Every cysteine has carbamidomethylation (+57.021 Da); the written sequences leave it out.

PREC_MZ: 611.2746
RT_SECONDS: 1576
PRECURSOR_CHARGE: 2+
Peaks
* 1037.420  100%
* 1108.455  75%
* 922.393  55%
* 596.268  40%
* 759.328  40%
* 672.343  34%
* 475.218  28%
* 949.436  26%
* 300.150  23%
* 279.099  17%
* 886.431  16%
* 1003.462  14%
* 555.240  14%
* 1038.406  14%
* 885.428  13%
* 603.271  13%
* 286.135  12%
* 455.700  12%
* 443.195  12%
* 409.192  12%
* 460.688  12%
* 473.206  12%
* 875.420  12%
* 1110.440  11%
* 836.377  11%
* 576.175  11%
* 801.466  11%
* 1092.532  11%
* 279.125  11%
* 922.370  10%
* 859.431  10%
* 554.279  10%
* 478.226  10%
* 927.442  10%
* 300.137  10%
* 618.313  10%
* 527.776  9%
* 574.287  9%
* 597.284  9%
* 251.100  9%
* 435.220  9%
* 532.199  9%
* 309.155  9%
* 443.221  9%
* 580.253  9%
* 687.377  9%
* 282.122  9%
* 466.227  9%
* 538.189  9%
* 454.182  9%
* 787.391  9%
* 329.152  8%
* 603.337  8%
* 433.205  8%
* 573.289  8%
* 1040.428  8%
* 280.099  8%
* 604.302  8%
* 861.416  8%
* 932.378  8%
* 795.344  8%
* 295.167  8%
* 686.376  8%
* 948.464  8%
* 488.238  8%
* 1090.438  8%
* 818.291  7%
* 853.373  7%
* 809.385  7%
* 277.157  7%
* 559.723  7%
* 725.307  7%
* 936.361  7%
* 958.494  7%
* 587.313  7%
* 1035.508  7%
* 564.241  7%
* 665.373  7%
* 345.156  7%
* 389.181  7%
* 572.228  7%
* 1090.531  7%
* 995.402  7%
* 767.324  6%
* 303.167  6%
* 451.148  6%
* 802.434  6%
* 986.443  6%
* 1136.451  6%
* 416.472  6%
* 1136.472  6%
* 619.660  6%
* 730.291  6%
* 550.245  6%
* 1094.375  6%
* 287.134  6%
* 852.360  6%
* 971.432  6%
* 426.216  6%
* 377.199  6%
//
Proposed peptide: IADYYYEER
Probability: 99%
Not ruled out: none in contention
Mods: none; Chemical formula: C56H76N12O19; Theoretical neutral mass: 1220.5350 Da; Error: -0.3 ppm; Cleavages seen: 6 of 8; Source protein: Nucleoporin NUP188 (NUP188, Q5SRE5); Protein's organism: Homo sapiens; Precursor neutral mass: 1220.535 Da; Residues the ladder does not order: E7-R9
Interpreted peaks:
287.134	y2-NH3+
300.150	b3+
433.205	y3+
596.268	y4+
759.328	y5+
922.393	y6+
1037.420	y7+
1090.438	y8-H2O+
1108.455	y8+

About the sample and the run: Sample from Homo sapiens. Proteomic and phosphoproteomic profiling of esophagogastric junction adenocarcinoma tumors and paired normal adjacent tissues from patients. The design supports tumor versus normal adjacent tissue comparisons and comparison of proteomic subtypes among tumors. Recorded for this sample: material: esophagogastric junction tissue. Enzyme: trypsin. Note that the instrument was autoflex.